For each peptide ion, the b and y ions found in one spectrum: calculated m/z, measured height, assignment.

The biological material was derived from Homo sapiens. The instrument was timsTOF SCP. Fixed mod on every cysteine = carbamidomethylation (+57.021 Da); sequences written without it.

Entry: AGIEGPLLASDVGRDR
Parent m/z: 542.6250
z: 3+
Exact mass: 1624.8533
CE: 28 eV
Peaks
Masse 242.150, Int. 163 [b3]
Masse 290.146, Int. 86 [y2]
Masse 301.672, Int. 214 [y5 2+]
Masse 371.193, Int. 65 [b4]
Masse 402.702, Int. 189 [y7 2+]
Masse 428.214, Int. 172 [b5]
Masse 438.220, Int. 140 [y8 2+]
Masse 446.247, Int. 172 [y3]
Masse 494.762, Int. 207 [y9 2+]
Masse 503.268, Int. 102 [y4]
Masse 551.304, Int. 175 [y10 2+]
Masse 599.831, Int. 456 [y11 2+]
Masse 602.337, Int. 88 [y5]
Masse 628.341, Int. 999 [y12 2+]
Masse 638.351, Int. 93 [b7]
Masse 692.863, Int. 913 [y13 2+]
Masse 717.364, Int. 28 [y6]
Masse 749.405, Int. 184 [y14 2+]
Masse 777.915, Int. 652 [y15 2+]
Masse 804.396, Int. 245 [y7]
Masse 875.433, Int. 137 [y8]
Masse 988.517, Int. 77 [y9]
Masse 1024.531, Int. 58 [b11]

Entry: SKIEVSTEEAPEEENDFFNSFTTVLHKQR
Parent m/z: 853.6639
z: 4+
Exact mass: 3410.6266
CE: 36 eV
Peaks
Masse 216.134, Int. 466 [b2]
Masse 303.178, Int. 270 [y2]
Masse 341.211, Int. 331 [y5 2+]
Masse 437.729, Int. 539 [b8 2+]
Masse 441.269, Int. 141 [y7 2+]
Masse 458.261, Int. 294 [b4]
Masse 491.793, Int. 527 [y8 2+]
Masse 502.251, Int. 460 [b9 2+]
Masse 537.769, Int. 521 [b10 2+]
Masse 557.329, Int. 398 [b5]
Masse 565.327, Int. 570 [y9 2+]
Masse 568.331, Int. 343 [y4]
Masse 586.296, Int. 466 [b11 2+]
Masse 644.361, Int. 159 [b6]
Masse 650.817, Int. 251 [b12 2+]
Masse 665.865, Int. 460 [y11 2+]
Masse 681.415, Int. 239 [y5]
Masse 715.338, Int. 331 [b13 2+]
Masse 739.399, Int. 588 [y12 2+]
Masse 780.484, Int. 202 [y6]
Masse 812.933, Int. 999 [y13 2+]
Masse 836.881, Int. 331 [b15 2+]
Masse 870.447, Int. 625 [y14 2+]
Masse 874.452, Int. 233 [b8]
Masse 881.532, Int. 607 [y7]
Masse 927.468, Int. 472 [y15 2+]
Masse 982.579, Int. 67 [y8]
Masse 991.990, Int. 374 [y16 2+]
Masse 1003.494, Int. 337 [b9]
Masse 1056.511, Int. 454 [y17 2+]
Masse 1074.531, Int. 282 [b10]
Masse 1129.648, Int. 116 [y9]
Masse 1169.559, Int. 466 [y19 2+]
Masse 1300.627, Int. 270 [b12]

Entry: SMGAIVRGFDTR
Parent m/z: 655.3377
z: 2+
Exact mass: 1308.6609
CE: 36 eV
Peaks
Masse 276.101, Int. 149 [b3]
Masse 276.167, Int. 999 [y2]
Masse 347.138, Int. 303 [b4]
Masse 460.222, Int. 114 [b5]
Masse 559.291, Int. 253 [b6]
Masse 595.283, Int. 190 [y5]
Masse 715.392, Int. 155 [b7]
Masse 772.413, Int. 98 [b8]
Masse 919.482, Int. 139 [b9]
Masse 963.537, Int. 63 [y8]
Masse 1034.509, Int. 117 [b10]
Masse 1135.556, Int. 70 [b11]

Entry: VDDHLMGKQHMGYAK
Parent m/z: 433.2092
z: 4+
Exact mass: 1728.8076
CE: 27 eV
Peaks
Masse 218.150, Int. 646 [y2]
Masse 353.671, Int. 870 [y6 2+]
Masse 438.235, Int. 729 [y4]
Masse 467.188, Int. 787 [b4]
Masse 481.747, Int. 764 [y8 2+]
Masse 510.258, Int. 964 [y9 2+]
Masse 569.275, Int. 999 [y5]
Masse 575.778, Int. 928 [y10 2+]
Masse 632.320, Int. 717 [y11 2+]
Masse 675.308, Int. 376 [b12 2+]
Masse 706.334, Int. 881 [y6]
Masse 834.393, Int. 282 [y7]
Masse 1019.509, Int. 259 [y9]
Masse 1150.550, Int. 670 [y10]